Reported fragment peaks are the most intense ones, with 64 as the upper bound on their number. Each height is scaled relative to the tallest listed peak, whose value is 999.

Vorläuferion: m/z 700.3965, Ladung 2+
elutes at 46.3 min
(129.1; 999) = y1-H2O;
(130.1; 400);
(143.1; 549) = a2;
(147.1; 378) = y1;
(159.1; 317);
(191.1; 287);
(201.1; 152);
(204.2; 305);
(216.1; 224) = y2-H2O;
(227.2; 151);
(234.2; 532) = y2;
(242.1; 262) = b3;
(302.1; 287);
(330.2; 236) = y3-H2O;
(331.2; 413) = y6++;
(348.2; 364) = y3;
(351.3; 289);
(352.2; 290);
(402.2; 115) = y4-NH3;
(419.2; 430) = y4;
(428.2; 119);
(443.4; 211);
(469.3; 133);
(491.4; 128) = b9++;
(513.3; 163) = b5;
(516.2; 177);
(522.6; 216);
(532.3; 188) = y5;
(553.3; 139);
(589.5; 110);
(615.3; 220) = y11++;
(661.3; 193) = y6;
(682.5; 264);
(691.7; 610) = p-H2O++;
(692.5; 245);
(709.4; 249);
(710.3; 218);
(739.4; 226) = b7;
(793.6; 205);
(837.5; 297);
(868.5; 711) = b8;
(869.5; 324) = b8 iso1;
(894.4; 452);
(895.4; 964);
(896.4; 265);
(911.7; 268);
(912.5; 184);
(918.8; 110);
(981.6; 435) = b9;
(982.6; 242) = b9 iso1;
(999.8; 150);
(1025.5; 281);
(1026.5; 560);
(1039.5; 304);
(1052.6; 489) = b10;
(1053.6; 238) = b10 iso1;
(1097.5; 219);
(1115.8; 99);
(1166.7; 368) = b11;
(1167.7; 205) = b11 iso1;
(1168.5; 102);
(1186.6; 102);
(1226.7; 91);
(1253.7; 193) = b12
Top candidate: AVADRLLEIANSK 0.99
Chemical formula: C60H106N18O20; Monoisotopic mass: 1398.7831 Da; Mass error: -3.3 ppm; Intensity explained: 51%; Cleavages seen: 9 of 12; Protein match: Ribosomal RNA processing protein 1 homolog B (Rrp1b, Q91YK2); Position in protein: 295-307; Neutral mass: 1398.778 Da; Order taken from the database: A1-V2, D4-R5

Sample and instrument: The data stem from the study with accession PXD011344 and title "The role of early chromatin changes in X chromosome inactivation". The material is from Mus musculus. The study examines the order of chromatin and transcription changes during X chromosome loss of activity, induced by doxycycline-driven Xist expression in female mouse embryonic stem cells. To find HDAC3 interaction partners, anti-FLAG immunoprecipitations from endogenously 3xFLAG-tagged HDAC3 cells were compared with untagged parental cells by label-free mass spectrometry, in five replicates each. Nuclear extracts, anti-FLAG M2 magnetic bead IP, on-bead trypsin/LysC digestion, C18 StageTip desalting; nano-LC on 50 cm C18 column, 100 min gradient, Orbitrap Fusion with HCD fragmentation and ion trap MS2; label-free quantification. Recorded for this sample: strain: TX1072 female embryonic stem cell line or derived clone; material: embryonic stem cell nuclear extract; extract: anti-FLAG immunoprecipitation, on-bead digest. Protein cleavage by trypsin. Acquired on Orbitrap Fusion with HCD. Low-resolution MS/MS; allow 0.5 m/z on fragment masses.